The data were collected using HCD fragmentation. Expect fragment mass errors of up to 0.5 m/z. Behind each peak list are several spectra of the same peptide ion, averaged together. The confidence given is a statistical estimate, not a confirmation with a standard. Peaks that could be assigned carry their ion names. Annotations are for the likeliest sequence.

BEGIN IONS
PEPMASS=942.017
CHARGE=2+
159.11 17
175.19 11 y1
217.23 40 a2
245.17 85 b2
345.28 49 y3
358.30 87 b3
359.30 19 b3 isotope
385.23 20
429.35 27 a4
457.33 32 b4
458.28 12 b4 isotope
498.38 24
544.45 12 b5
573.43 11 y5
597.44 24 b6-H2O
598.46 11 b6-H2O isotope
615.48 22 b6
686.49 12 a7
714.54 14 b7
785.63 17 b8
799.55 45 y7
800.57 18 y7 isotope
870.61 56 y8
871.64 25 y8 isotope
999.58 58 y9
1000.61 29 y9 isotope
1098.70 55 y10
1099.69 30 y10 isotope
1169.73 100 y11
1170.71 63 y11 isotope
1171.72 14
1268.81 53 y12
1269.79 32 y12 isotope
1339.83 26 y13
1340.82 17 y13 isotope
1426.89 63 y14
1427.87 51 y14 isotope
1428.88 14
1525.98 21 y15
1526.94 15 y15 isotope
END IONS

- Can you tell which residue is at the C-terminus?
  R, that is, arginine.

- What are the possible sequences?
  PFLVSAVAVEAPELDLGR
P(correct): 99%